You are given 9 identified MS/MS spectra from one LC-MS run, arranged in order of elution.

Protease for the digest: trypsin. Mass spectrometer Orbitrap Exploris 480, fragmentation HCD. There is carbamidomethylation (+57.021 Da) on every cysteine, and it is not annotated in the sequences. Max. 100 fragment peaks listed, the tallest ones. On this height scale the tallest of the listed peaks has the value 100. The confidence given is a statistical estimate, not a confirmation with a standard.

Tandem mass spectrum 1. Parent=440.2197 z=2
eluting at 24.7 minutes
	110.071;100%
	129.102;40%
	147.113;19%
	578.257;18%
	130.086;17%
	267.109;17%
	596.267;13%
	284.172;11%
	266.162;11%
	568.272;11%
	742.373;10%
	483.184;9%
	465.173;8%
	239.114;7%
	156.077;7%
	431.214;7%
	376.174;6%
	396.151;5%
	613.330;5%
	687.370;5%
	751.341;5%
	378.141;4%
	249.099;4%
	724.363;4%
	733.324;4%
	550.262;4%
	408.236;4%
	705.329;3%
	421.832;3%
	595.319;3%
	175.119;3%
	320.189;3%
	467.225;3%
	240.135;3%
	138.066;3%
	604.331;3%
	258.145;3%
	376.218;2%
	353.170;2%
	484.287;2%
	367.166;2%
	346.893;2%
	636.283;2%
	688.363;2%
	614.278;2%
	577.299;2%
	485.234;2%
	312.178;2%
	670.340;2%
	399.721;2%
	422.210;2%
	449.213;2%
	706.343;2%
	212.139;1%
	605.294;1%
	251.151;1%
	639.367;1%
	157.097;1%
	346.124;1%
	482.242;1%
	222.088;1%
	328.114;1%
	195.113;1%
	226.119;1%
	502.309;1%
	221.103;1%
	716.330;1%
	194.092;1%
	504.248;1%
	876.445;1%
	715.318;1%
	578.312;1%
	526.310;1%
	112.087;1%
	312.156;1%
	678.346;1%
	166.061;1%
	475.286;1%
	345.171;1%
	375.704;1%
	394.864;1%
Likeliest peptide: HEESIHK (0.99)
Modified residues: none
Backbone bonds with an ion: 6 of 6
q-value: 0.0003
Observed mass: 878.425 Da
Fragment annotation:
| m/z | ion |
|---|---|
| 147.113 | y1+ +K |
| 284.172 | y2+ +H |
| 484.287 | y4+ +SI |
| 613.330 | y5+ +E |
| 742.373 | y6+ +E |
| 267.109 | b2+ +HE |
| 396.151 | b3+ +E |
| 483.184 | b4+ +S |
| 596.267 | b5+ +I |
| 733.324 | b6+ +H |
| 367.166 | b6++ |
| 129.102 | y1-H2O+ |
| 130.086 | y1-NH3+ |
| 266.162 | y2-H2O+ |
| 595.319 | y5-H2O+ |
| 724.363 | y6-H2O+ |
| 249.099 | b2-H2O+ |
| 378.141 | b3-H2O+ |
| 465.173 | b4-H2O+ |
| 578.257 | b5-H2O+ |
| 715.318 | b6-H2O+ |
| 239.114 | a2+ |
| 568.272 | a5+ |
| 705.329 | a6+ |
| 431.214 | precursor-H2O++ |
| 251.151 | internal IH |
| 328.114 | internal EES-H2O |
| 346.124 | internal EES |
| 467.225 | internal ESIH |
| 110.071 | immonium H |

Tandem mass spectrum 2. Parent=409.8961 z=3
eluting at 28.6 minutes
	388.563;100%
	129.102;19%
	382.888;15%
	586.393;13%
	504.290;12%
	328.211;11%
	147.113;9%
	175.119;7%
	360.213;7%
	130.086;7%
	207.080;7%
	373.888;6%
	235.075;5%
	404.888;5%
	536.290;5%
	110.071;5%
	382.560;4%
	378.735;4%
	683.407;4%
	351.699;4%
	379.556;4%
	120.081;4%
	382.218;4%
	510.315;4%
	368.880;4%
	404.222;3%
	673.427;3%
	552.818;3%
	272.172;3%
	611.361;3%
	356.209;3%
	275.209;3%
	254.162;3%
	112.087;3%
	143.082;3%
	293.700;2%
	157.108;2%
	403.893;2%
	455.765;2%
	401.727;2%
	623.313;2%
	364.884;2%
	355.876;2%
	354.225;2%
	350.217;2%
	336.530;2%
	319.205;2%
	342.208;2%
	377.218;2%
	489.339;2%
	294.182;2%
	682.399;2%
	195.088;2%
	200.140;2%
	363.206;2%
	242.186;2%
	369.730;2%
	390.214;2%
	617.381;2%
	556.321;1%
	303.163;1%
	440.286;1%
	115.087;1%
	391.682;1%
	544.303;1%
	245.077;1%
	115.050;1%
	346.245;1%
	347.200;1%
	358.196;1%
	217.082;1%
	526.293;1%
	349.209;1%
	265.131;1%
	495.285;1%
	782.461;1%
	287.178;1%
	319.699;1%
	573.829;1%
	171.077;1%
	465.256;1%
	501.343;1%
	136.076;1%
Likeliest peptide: RPQM[Oxidation]ATVRPR (0.90)
Modified residues: oxidation on M4
Backbone bonds with an ion: 6 of 9
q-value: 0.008
Observed mass: 1226.666 Da
Fragment annotation:
| m/z | ion |
|---|---|
| 175.119 | y1+ +R |
| 272.172 | y2+ +P |
| 350.217 | y6++ |
| 536.290 | y9++ +PQM[Oxidation] |
| 254.162 | b2+ +RP |
| 382.218 | b3+ +Q |
| 265.131 | b4++ +M[Oxidation] |
| 157.108 | y1-H2O+ |
| 510.315 | y4-NH3+ |
| 611.361 | y5-NH3+ |
| 682.399 | y6-NH3+ |
| 782.461 | y7-CH4SO+ |
| 504.290 | y9-CH4SO++ |
| 465.256 | b4-CH4SO+ |
| 354.225 | a3+ |
| 388.563 | precursor-CH4SO+++ |
| 403.893 | precursor-H2O+++ |
| 404.222 | precursor-NH3+++ |
| 112.087 | immonium R-NH3 |

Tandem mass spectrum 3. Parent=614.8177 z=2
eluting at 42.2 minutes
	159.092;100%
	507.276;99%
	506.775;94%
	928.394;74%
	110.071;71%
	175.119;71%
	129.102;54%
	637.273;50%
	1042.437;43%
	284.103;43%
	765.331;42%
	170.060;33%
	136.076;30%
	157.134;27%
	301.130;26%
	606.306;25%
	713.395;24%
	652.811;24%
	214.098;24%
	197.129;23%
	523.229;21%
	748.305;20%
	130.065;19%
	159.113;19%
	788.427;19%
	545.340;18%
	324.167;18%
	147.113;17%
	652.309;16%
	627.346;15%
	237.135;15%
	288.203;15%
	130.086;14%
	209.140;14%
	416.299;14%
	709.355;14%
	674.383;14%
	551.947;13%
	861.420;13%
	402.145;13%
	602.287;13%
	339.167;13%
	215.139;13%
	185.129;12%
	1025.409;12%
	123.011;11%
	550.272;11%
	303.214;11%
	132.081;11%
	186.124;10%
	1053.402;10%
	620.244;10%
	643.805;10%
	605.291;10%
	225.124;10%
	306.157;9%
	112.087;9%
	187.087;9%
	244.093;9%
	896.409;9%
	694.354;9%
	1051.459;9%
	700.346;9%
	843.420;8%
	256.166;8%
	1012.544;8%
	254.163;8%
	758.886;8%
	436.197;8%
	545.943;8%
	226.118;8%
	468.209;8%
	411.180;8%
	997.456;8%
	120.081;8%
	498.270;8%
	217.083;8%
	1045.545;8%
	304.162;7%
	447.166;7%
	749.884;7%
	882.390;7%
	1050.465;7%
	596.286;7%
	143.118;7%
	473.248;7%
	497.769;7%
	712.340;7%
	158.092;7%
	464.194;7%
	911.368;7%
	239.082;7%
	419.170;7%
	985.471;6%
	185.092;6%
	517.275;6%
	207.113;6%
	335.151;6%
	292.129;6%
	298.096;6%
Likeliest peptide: RLELDESPNR (0.90)
Modified residues: none
Backbone bonds with an ion: 4 of 9
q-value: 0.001
Observed mass: 1227.621 Da
Fragment annotation:
| m/z | ion |
|---|---|
| 175.119 | y1+ +R |
| 473.248 | y4+ +SPN |
| 602.287 | y5+ +E |
| 627.346 | b5+ |
| 843.420 | b7+ +ES |
| 158.092 | y1-NH3+ |
| 606.306 | precursor-NH3++ |
| 112.087 | immonium R-NH3 |

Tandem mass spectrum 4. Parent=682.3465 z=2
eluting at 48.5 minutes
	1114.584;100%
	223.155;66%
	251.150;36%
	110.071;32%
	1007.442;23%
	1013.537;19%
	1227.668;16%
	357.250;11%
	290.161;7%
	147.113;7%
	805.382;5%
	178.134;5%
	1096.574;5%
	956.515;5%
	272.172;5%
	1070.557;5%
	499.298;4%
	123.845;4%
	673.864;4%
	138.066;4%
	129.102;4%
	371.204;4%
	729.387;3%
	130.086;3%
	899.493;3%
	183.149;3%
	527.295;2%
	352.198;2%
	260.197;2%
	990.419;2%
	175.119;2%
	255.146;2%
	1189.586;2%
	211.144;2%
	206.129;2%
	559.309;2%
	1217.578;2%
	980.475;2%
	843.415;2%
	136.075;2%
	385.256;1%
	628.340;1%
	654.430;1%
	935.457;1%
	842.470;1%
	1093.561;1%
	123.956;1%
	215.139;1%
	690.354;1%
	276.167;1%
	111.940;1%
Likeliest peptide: RVDGVYDSDPLK (0.99)
Modified residues: none
Backbone bonds with an ion: 7 of 11
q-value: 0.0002
Observed mass: 1362.678 Da
Fragment annotation:
| m/z | ion |
|---|---|
| 147.113 | y1+ +K |
| 260.197 | y2+ +L |
| 357.250 | y3+ +P |
| 559.309 | y5+ +SD |
| 371.204 | b3+ +RVD |
| 527.295 | b5+ +GV |
| 690.354 | b6+ +Y |
| 805.382 | b7+ +D |
| 1007.442 | b9+ +SD |
| 1217.578 | b11+ +PL |
| 129.102 | y1-H2O+ |
| 130.086 | y1-NH3+ |
| 990.419 | b9-NH3+ |
| 499.298 | a5+ |
| 1189.586 | a11+ |
| 136.075 | immonium Y |

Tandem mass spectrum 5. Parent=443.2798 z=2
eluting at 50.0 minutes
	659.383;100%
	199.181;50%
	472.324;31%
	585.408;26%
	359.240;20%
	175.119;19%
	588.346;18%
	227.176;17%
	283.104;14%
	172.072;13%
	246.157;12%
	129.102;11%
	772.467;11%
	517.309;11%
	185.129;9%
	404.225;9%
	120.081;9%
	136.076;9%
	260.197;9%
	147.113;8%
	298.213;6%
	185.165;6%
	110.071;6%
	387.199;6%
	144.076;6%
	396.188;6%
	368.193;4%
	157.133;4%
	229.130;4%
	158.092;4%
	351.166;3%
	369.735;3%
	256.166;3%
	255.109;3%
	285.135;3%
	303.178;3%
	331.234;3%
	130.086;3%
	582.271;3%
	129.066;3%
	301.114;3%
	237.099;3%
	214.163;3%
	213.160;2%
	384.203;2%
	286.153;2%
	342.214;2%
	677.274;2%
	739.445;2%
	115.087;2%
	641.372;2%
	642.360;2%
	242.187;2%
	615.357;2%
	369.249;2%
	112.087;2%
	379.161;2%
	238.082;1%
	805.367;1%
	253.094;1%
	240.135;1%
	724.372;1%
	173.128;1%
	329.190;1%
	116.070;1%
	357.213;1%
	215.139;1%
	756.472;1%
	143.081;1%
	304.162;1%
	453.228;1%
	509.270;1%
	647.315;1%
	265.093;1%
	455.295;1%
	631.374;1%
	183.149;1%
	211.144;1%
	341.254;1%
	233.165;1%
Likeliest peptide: IIAAITGAR (0.99)
Modified residues: none
Backbone bonds with an ion: 8 of 8
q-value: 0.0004
Observed mass: 884.545 Da
Fragment annotation:
| m/z | ion |
|---|---|
| 175.119 | y1+ +R |
| 246.157 | y2+ +A |
| 303.178 | y3+ +G |
| 404.225 | y4+ +T |
| 517.309 | y5+ +I |
| 588.346 | y6+ +A |
| 659.383 | y7+ +A |
| 772.467 | y8+ +I |
| 227.176 | b2+ +II |
| 298.213 | b3+ +A |
| 369.249 | b4+ +A |
| 158.092 | y1-NH3+ |
| 229.130 | y2-NH3+ |
| 286.153 | y3-NH3+ |
| 387.199 | y4-NH3+ |
| 641.372 | y7-H2O+ |
| 642.360 | y7-NH3+ |
| 199.181 | a2+ |
| 341.254 | a4+ |
| 115.087 | internal AA-CO |
| 129.066 | internal GA |
| 143.081 | internal AA |
| 157.133 | internal IA-CO |
| 185.129 | internal IA |
| 215.139 | internal IT |
| 256.166 | internal IAA |
| 357.213 | internal AAIT |
| 112.087 | immonium R-NH3 |

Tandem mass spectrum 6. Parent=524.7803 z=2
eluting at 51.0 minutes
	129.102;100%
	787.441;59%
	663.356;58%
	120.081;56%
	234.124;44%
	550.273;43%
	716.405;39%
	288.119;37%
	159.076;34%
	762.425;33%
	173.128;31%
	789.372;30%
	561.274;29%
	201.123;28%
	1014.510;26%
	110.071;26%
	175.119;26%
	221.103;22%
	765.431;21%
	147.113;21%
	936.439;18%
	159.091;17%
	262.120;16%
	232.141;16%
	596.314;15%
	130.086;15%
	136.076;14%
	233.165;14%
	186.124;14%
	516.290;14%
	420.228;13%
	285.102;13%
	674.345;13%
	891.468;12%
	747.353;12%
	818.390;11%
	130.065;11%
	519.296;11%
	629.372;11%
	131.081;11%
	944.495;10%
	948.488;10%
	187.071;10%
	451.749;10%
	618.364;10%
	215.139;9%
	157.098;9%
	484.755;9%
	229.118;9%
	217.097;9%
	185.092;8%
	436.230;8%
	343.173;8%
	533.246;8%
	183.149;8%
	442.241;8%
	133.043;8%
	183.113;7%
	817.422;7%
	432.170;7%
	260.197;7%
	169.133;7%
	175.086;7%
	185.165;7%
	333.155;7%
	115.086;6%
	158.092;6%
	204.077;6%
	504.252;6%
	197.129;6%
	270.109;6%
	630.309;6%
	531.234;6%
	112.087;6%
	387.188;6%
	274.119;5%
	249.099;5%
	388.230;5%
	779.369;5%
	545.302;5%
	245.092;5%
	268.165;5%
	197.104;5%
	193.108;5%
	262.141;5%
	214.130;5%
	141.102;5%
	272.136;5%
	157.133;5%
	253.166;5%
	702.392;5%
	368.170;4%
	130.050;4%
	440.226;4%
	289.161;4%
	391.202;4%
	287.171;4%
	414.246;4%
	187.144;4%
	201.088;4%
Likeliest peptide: NFASLQNVR (0.98)
Modified residues: none
Backbone bonds with an ion: 6 of 8
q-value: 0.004
Observed mass: 1047.546 Da
Fragment annotation:
| m/z | ion |
|---|---|
| 175.119 | y1+ +R |
| 388.230 | y3+ +NV |
| 516.290 | y4+ +Q |
| 629.372 | y5+ +L |
| 716.405 | y6+ +S |
| 787.441 | y7+ +A |
| 262.120 | b2+ +NF |
| 333.155 | b3+ +A |
| 158.092 | y1-NH3+ |
| 245.092 | b2-NH3+ |
| 234.124 | a2+ |
| 112.087 | immonium R-NH3 |
| 120.081 | immonium F |

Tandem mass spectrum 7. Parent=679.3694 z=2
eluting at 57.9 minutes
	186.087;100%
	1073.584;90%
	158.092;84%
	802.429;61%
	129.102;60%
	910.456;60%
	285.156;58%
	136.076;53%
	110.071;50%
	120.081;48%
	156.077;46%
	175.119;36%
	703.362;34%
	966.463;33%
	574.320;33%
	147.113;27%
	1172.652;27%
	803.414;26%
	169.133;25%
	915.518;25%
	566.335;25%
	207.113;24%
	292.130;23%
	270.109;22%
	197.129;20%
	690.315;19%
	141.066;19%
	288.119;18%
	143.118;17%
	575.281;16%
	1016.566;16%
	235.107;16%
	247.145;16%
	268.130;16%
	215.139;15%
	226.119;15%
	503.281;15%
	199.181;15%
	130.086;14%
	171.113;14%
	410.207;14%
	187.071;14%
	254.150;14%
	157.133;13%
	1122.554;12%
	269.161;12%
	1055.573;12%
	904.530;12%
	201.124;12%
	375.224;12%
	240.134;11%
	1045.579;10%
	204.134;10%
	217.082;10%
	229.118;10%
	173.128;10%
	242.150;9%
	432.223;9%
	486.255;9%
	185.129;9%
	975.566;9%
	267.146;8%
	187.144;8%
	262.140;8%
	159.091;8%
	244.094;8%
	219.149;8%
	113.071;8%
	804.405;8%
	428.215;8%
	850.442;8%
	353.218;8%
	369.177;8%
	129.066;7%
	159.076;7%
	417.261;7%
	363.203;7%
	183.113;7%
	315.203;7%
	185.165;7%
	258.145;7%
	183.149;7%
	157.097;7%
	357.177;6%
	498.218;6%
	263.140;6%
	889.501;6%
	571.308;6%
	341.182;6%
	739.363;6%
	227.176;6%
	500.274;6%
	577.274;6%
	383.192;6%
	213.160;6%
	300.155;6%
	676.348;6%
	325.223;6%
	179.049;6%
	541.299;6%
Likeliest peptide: NAVGTIVEAQLDK (0.99)
Modified residues: none
Backbone bonds with an ion: 11 of 12
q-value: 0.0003
Observed mass: 1356.724 Da
Fragment annotation:
| m/z | ion |
|---|---|
| 147.113 | y1+ +K |
| 262.140 | y2+ +D |
| 375.224 | y3+ +L |
| 503.281 | y4+ +Q |
| 574.320 | y5+ +A |
| 703.362 | y6+ +E |
| 802.429 | y7+ +V |
| 915.518 | y8+ +I |
| 1016.566 | y9+ +T |
| 1073.584 | y10+ +G |
| 1172.652 | y11+ +V |
| 186.087 | b2+ +NA |
| 285.156 | b3+ +V |
| 129.102 | y1-H2O+ |
| 130.086 | y1-NH3+ |
| 486.255 | y4-NH3+ |
| 500.274 | y9-NH3++ |
| 1055.573 | y10-H2O+ |
| 267.146 | b3-H2O+ |
| 268.130 | b3-NH3+ |
| 158.092 | a2+ |
| 240.134 | internal VGT-H2O |
| 258.145 | internal VGT |
| 300.155 | internal VEA |
| 357.177 | internal QLD |
| 428.215 | internal VEAQ |
Looks chimeric with: ADTVPVGEDQIPHVELCR (3+), giving y1+ 175.119, b2+ 187.071, b3+ 288.119, y4+ 577.274, y5+ 676.348, y7+ 910.456

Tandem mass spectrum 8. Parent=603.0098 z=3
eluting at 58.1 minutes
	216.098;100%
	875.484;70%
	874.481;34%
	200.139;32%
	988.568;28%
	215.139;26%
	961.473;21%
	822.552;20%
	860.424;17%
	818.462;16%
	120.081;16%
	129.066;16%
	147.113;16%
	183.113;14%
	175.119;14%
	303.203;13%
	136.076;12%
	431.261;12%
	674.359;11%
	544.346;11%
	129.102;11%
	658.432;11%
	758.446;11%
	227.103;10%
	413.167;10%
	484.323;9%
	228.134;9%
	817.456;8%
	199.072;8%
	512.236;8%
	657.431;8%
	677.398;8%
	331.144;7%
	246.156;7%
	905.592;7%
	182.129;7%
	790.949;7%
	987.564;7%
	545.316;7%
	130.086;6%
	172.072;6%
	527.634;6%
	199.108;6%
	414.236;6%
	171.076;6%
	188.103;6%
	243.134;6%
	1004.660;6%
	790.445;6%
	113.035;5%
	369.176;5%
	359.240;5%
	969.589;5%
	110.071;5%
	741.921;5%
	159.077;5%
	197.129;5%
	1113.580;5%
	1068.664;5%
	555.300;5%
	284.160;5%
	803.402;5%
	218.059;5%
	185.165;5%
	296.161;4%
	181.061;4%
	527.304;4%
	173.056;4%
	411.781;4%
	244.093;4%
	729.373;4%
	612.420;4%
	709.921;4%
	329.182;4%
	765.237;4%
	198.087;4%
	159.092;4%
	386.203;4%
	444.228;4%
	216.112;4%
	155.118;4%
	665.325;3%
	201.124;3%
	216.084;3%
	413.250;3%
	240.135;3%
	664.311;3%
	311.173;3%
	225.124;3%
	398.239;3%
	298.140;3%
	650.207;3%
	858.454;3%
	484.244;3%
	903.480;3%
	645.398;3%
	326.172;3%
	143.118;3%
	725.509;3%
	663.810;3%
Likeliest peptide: QVPEADVVM[Oxidation]PLKPVIR (0.90)
Modified residues: oxidation on M9
Backbone bonds with an ion: 10 of 15
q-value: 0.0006
Observed mass: 1806.008 Da
Fragment annotation:
| m/z | ion |
|---|---|
| 175.119 | y1+ +R |
| 484.323 | y4+ +PVI |
| 612.420 | y5+ +K |
| 725.509 | y6+ +L |
| 822.552 | y7+ +P |
| 411.781 | y7++ |
| 969.589 | y8+ +M[Oxidation] |
| 1068.664 | y9+ +V |
| 677.398 | y12++ +ADV |
| 741.921 | y13++ +E |
| 790.445 | y14++ +P |
| 527.304 | y14+++ |
| 228.134 | b2+ +QV |
| 905.592 | y8-CH4SO+ |
| 1004.660 | y9-CH4SO+ |
| 645.398 | y12-CH4SO++ |
| 709.921 | y13-CH4SO++ |
| 758.446 | y14-CH4SO++ |
| 200.139 | a2+ |
| 527.634 | y14+++ isotope |
| 790.949 | y14++ isotope |
Looks chimeric with: TNIGCIIQGVK (2+), giving y1+ 147.113, b2+ 216.098, y3+ 303.203, b3+ 329.182, b4+ 386.203, y4+ 431.261, y5+ 544.346, y6+ 657.431, y7+ 817.456, y8+ 874.481, y9+ 987.564

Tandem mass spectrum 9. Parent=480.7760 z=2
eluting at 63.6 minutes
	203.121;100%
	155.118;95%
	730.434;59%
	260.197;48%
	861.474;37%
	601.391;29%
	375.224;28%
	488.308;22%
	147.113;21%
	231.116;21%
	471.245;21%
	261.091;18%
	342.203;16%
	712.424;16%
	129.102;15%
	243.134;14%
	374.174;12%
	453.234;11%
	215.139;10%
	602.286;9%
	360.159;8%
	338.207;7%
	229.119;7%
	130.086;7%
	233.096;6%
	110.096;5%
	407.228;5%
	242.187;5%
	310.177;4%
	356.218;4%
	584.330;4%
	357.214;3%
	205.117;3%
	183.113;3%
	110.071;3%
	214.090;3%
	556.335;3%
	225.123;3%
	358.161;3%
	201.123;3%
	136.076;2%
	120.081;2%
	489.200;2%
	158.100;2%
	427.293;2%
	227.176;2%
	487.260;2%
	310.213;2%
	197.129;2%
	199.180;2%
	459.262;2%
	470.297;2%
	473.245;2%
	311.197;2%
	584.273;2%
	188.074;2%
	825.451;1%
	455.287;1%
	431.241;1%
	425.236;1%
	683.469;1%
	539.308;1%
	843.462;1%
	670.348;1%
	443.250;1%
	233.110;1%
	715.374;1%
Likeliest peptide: VMELLDLK (0.99)
Modified residues: none
Backbone bonds with an ion: 7 of 7
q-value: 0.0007
Observed mass: 959.537 Da
Fragment annotation:
| m/z | ion |
|---|---|
| 147.113 | y1+ +K |
| 260.197 | y2+ +L |
| 375.224 | y3+ +D |
| 488.308 | y4+ +L |
| 601.391 | y5+ +L |
| 730.434 | y6+ +E |
| 861.474 | y7+ +M |
| 431.241 | y7++ |
| 231.116 | b2+ +VM |
| 360.159 | b3+ +E |
| 473.245 | b4+ +L |
| 129.102 | y1-H2O+ |
| 130.086 | y1-NH3+ |
| 242.187 | y2-H2O+ |
| 357.214 | y3-H2O+ |
| 470.297 | y4-H2O+ |
| 712.424 | y6-H2O+ |
| 843.462 | y7-H2O+ |
| 203.121 | a2+ |
| 199.180 | internal LL-CO |
| 201.123 | internal LD-CO |
| 215.139 | internal EL-CO |
| 225.123 | internal EL-H2O |
| 227.176 | internal LL |
| 229.119 | internal LD |
| 233.096 | internal ME-CO |
| 243.134 | internal EL |
| 261.091 | internal ME |
| 338.207 | internal ELL-H2O |
| 342.203 | internal LLD |
| 356.218 | internal ELL |
| 374.174 | internal MEL |
| 455.287 | internal LLDL |
| 471.245 | internal ELLD |
| 487.260 | internal MELL |